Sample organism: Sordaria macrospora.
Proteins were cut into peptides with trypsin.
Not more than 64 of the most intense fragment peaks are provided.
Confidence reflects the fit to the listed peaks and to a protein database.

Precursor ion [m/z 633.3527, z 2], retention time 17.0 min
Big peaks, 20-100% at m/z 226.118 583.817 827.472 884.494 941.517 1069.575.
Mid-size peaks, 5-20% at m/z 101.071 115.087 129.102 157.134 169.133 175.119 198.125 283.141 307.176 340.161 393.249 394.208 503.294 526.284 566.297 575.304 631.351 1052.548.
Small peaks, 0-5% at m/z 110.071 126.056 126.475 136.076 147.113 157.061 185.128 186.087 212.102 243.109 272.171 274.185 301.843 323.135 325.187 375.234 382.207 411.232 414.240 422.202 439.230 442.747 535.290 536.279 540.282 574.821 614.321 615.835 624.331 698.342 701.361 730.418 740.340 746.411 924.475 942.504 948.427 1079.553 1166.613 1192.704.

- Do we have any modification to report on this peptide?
  No.

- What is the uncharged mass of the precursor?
  The calculation (m/z − 1.00728) × 2 returns 1264.691 Da.

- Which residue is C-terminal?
  R, arginine.

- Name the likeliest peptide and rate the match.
  VPQGGPVQQTVR, probability 99%

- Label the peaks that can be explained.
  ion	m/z
y1 +R	175.12
y2 +V	274.19
y3 +T	375.23
y4 +Q	503.29
y5 +Q	631.35
y6 +V	730.42
y7 +P	827.47
y7++	414.24
y8 +G	884.49
y8++	442.75
y9 +G	941.52
y10 +Q	1069.58
y10++	535.29
y11++ +P	583.82
b3 +VPQ	325.19
b4 +G	382.21
b5 +G	439.23
b6 +P	536.28
y5-NH3	614.32
y10-NH3	1052.55
y10-H2O++	526.28
y11-NH3++	575.30
b3-H2O	307.18
b5-NH3	422.20
a2	169.13
a5	411.23
QG internal	186.09
PQ-CO internal	198.13
GGP internal	212.10
PQ internal	226.12
QGG internal	243.11
PQG internal	283.14
PQGG internal	340.16
imm(Q)	101.07

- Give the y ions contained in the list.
  y1, y2, y3, y4, y5, y6, y7, y8, y9, y10 and y11.

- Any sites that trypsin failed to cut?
  No, none.

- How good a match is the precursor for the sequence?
  Theoretical m/z = 633.3517, thus error = +1.6 ppm.

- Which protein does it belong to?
  C2H2-type domain-containing protein (SMACR_07581, A0A8S8ZYA2), residues 576 to 587.